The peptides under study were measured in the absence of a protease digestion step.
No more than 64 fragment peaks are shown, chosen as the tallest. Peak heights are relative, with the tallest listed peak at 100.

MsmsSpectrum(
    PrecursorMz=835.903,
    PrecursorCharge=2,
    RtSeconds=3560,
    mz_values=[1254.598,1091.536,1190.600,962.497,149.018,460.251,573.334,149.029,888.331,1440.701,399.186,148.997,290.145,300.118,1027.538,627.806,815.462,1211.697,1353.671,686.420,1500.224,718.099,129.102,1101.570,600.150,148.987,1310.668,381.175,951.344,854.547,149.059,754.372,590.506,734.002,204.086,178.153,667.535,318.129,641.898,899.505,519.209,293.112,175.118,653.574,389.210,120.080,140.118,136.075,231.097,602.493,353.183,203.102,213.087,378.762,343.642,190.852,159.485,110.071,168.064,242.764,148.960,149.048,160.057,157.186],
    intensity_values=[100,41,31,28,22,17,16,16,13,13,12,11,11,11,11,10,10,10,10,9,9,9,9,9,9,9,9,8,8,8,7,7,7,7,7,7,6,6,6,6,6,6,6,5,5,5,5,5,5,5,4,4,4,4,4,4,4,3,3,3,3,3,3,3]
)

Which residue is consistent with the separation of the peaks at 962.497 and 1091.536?
Between the peaks lies a gap of 129.039, matching glutamate (E), for which the residue mass is 129.043.

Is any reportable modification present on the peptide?
Modified: yes (oxidation on M7).

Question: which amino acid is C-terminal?
Residue: arginine (R).

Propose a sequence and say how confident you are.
{"ETSVYEM(ox)EILAVDR": 0.99}

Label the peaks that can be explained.
136.075: Imm-Y; 175.118: y(1); 203.102: a(2); 213.087: b(2)-H2O; 231.097: b(2); 290.145: y(2); 293.112: internal YE; 300.118: b(3)-H2O; 318.129: b(3); 389.210: y(3); 399.186: b(4)-H2O; 460.251: y(4); 519.209: internal EM(ox)EI; 573.334: y(5); 627.806: y(10)^2; 686.420: y(6); 815.462: y(7); 962.497: y(8); 1027.538: y(9)-CH4SO; 1091.536: y(9); 1190.600: y(10)-CH4SO; 1254.598: y(10); 1353.671: y(11); 1440.701: y(12)

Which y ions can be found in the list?
y1, y2, y3, y4, y5, y6, y7, y8, y9, y10, y11 and y12.

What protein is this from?
FAT atypical cadherin 1 (FAT1, A0A3Q1M5W5), residues 214 to 227.

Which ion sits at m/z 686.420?
m/z 686.420 is y(6): the last 6 residues (ILAVDR), charge 1+.